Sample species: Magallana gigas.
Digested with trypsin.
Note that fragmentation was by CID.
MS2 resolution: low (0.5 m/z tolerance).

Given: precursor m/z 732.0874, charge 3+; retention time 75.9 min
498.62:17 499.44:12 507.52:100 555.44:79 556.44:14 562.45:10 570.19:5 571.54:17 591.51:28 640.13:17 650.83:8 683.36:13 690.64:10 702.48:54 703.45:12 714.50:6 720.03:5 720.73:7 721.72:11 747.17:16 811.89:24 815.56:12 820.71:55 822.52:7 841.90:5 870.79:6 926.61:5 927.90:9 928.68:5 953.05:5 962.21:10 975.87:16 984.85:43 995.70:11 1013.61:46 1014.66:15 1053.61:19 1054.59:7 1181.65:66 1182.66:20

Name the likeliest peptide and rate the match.
LLLDDIKELQPTLFPSVPR (confidence 99%)

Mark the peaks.
  555.44 y5
  702.48 y6
  815.56 y7
  1013.61 y9
  507.52 y9^2+
  571.54 y10^2+
  870.79 y15^2+
  927.90 y16^2+
  984.85 y17^2+
  570.19 b5
  683.36 b6
  1053.61 b9
  1181.65 b10
  591.51 b10^2+
  640.13 b11^2+
  690.64 b12^2+
  747.17 b13^2+
  820.71 b14^2+
  962.21 b17^2+
  562.45 y10-18^2+
  953.05 b17-18^2+
  556.44 y5 M+1
  703.45 y6 M+1
  1014.66 y9 M+1
  1054.59 b9 M+1
  1182.66 b10 M+1

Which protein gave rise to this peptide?
Long-chain-fatty-acid--CoA ligase (CGI_10007209, K1PUL2), residues 442 to 460; it is shared, with other genes numbering 9.

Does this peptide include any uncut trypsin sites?
1 (after K7).

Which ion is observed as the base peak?
The ion observed at m/z 507.52 is y9^2+. It represents the last 9 residues (PTLFPSVPR), charge 2+.